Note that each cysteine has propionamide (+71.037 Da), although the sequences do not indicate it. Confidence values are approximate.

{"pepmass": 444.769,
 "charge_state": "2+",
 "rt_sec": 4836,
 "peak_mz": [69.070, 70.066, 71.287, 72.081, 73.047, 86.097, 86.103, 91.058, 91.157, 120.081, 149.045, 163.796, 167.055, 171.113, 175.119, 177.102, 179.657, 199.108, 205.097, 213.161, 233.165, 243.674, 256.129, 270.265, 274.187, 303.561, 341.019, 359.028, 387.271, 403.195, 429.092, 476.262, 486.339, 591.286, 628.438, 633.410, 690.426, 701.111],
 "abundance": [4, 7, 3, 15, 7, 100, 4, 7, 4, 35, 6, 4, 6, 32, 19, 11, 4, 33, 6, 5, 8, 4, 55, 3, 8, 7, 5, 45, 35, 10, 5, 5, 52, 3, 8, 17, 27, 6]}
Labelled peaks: 175.119 y1 | 274.187 y2 | 387.271 y3 | 486.339 y4 | 243.674 y4++ | 633.410 y5 | 690.426 y6 | 199.108 b2 | 256.129 b3 | 403.195 b4 | 171.113 a2 | 177.102 int. GF-CO | 205.097 int. GF | 213.161 int. VI | 72.081 imm V | 86.097 imm L/I | 120.081 imm F
Best match: [Formyl]-GIGFVIVR [0.90]
Calculated monoisotopic mass: 887.5229 Da
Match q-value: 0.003
From protein: Carbonyl reductase [NADPH] 1 (CBR1, Q3SZD7)
Species: Bos taurus

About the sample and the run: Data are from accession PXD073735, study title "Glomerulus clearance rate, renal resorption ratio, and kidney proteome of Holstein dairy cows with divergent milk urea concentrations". The sample material stems from Bos taurus. The sample: strain: German Holstein; material: kidney cortex and medulla; medium: total mixed ration, 15% crude protein. The enzyme used for digestion was trypsin. MS/MS acquired on Q Exactive HF.